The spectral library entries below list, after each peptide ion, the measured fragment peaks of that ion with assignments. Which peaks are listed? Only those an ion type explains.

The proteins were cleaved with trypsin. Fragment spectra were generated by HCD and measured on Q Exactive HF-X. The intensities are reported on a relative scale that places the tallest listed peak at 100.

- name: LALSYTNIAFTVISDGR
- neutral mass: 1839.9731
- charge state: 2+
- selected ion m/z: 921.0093
No.,mass,Rel. Int.,Annotation
1,136.077,40.1,Imm-Y
2,157.135,14.5,a2
3,185.131,40.4,b2
4,232.143,29.4,y2
5,434.211,24.0,y4
6,547.293,20.3,y5
7,646.364,13.8,y6
8,747.410,28.6,y7
9,877.455,12.5,y8-17
10,894.481,45.2,y8
11,965.517,100.0,y9
12,1078.602,26.2,y10
13,1192.639,35.7,y11
14,1293.692,49.2,y12
15,1456.750,18.4,y13
16,1543.783,22.0,y14
Match confidence: 0.99

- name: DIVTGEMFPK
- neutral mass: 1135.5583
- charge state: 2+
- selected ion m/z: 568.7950
No.,mass,Rel. Int.,Annotation
1,104.055,3.3,Imm-M
2,120.082,22.4,Imm-F
3,129.104,11.5,y1-18
4,130.088,7.0,y1-17
5,147.115,8.2,y1
6,201.126,100.0,a2
7,226.158,4.0,y2-18
8,229.121,38.2,b2
9,244.169,24.6,y2
10,288.122,3.4,int(TGE)
11,328.191,4.7,b3
12,391.239,5.9,y3
13,419.164,3.3,int(TGEM)
14,522.281,3.7,y4
15,708.347,15.9,y6
16,809.396,30.1,y7
17,908.464,28.4,y8
Match confidence: 0.99

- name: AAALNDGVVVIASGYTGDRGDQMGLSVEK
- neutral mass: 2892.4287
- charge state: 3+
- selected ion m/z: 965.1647
No.,mass,Rel. Int.,Annotation
1,115.088,12.5,a2
2,129.104,13.4,y1-18
3,136.077,8.2,Imm-Y
4,143.083,35.6,b2
5,147.115,19.4,y1
6,157.135,10.4,int(AL-28)
7,185.131,10.5,int(AL)
8,214.121,100.0,b3
9,228.138,9.1,int(LN)
10,256.168,7.3,int(AAL)
11,258.149,8.1,y2-18
12,276.158,10.6,y2
13,299.174,14.6,int(ALN)
14,299.211,24.2,a4
15,327.207,17.8,b4
16,343.163,8.7,int(LND)
17,386.171,10.0,int(NDGV)
18,414.203,8.2,int(ALND)
19,462.262,12.4,y4
20,539.253,10.6,b6-17
21,556.280,7.2,b6
22,596.275,11.7,b7-17
23,632.369,7.0,y6
24,695.350,10.8,b8-17
25,856.909,8.3,y16^2
26,891.465,9.3,y8
27,900.430,10.7,y17^2
28,935.944,24.5,y18^2
29,992.490,28.9,y19^2
30,992.990,42.1,y19^2 M+1
31,1042.019,43.2,y20^2
32,1042.524,66.5,y20^2 M+1
33,1091.560,57.1,y21^2
34,1092.059,96.1,y21^2 M+1
35,1169.614,26.1,y23^2
36,1284.143,27.0,y25^2
Match confidence: 0.99

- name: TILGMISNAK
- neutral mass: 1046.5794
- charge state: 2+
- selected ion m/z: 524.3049
No.,mass,Rel. Int.,Annotation
1,104.054,2.1,Imm-M
2,129.104,16.3,y1-18
3,130.088,1.7,y1-17
4,147.115,3.8,y1
5,187.146,52.0,a2
6,201.126,100.0,y2-17
7,215.142,17.0,b2
8,302.157,2.0,int(LGM)
9,332.197,1.9,y3
10,419.230,5.5,y4
11,515.792,1.5,parent-17^2
12,532.316,4.2,y5
13,663.357,2.5,y6
14,720.378,12.8,y7
15,833.464,18.1,y8
Match confidence: 0.99